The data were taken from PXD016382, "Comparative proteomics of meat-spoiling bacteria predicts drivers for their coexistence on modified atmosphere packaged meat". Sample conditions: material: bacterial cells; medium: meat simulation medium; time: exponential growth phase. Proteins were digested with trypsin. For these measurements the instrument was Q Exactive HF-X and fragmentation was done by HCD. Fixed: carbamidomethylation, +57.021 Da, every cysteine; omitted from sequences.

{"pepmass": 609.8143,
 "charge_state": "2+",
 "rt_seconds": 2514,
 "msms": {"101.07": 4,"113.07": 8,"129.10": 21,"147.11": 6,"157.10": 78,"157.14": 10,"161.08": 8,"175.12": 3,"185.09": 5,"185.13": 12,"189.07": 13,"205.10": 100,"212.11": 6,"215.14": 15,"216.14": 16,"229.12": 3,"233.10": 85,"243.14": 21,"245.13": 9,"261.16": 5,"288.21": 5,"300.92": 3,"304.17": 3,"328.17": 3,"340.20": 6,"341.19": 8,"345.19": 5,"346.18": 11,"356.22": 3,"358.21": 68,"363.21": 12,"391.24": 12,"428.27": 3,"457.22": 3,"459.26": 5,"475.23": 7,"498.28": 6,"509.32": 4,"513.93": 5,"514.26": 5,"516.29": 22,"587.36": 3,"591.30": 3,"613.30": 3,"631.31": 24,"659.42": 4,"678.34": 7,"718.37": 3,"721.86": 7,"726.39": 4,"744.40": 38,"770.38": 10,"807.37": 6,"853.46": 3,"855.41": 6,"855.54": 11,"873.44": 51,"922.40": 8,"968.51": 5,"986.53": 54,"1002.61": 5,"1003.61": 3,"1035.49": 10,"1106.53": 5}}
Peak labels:
205.10	a2
233.10	b2
358.21	y3
986.53	y9
873.44	y8
744.40	y7
631.31	y6
516.29	y5
129.10	y1-H2O
243.14	internal-IE
215.14	internal-IE-CO
346.18	b3
245.13	internal-MI
341.19	y3-NH3
475.23	b4
212.11	internal-PN
147.11	y1
340.20	y3-H2O
968.51	y9-H2O
459.26	y4
261.16	y2
726.39	y7-H2O
328.17	b3-H2O
457.22	b4-H2O
229.12	internal-LD
613.30	y6-H2O
356.22	internal-IEL
First choice: TMIELDGTPNK
Est. probability: 0.99
Mods: none; Molecular formula: C51H87N13O19S; Calculated monoisotopic mass: 1217.5962 Da; Error: +14.6 ppm; Matched intensity: 65%; Bonds covered: 9 of 10; Residues whose order the peaks leave open: T1-M2